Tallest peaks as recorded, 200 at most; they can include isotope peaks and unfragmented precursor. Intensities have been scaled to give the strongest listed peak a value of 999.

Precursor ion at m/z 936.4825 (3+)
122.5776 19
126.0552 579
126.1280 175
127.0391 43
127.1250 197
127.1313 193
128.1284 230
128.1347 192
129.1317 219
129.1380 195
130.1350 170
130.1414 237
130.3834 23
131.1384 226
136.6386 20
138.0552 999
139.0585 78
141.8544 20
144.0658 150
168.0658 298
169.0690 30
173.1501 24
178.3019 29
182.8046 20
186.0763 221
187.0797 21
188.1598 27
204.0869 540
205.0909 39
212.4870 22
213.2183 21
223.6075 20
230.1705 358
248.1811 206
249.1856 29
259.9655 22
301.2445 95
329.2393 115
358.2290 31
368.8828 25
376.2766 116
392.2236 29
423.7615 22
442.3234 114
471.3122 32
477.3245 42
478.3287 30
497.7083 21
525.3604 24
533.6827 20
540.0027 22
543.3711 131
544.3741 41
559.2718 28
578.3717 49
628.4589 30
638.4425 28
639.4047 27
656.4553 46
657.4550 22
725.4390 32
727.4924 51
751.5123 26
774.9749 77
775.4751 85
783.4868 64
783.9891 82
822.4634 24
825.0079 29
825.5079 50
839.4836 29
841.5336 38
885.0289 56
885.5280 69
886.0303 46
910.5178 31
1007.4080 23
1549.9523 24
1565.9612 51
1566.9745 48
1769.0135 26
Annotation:
tag reporter 126.13
tag reporter 127.13
tag reporter 127.13
tag reporter 128.13
tag reporter 128.13
tag reporter 129.13
tag reporter 129.14
tag reporter 130.14
tag reporter 130.14
tag reporter 131.14
HexNAc fragment oxonium 138.06
HexNAc fragment oxonium M+1 139.06
HexNAc fragment oxonium 144.07
HexNAc-2H2O oxonium 168.07
HexNAc-2H2O oxonium M+1 169.07
HexNAc-H2O oxonium 186.08
HexNAc-H2O oxonium M+1 187.08
HexNAc oxonium 204.09
HexNAc oxonium M+1 205.09
intact tag 230.17
a(1) 301.24
b(1) 329.24
y(1) 376.28
b(2) 442.32
y(2) 477.32
b(3)-18 525.36
b(3) 543.37
b(3) M+1 544.37
y(3) 578.37
a(4) 628.46
b(4)-18 638.44
b(4) 656.46
b(4) M+1 657.46
y(4) 725.44
b(5) 727.49
Y0^2 783.49
Y0^2 M+1 783.99
y(5)-17 822.46
y(5) 839.48
b(6) 841.53
Y1^2 885.03
Y1^2 M+1 885.53
Y1^2 M+2 886.03
y(6) 910.52
Y0 1565.96
Y0 M+1 1566.97
Suggested sequence: (+229.16)-VLTLANFTTK(+229.16), glycosylated (about 1241 Da of glycan, composition uncertain), probability 0.90

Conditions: The sample was taken from Mus musculus. Sample details: material: spinal cord, Triton X-100 insoluble fraction; extract: 0.5% Triton X-100 insoluble fraction. Digestion: trypsin. Instrument of acquisition: Orbitrap Fusion Lumos.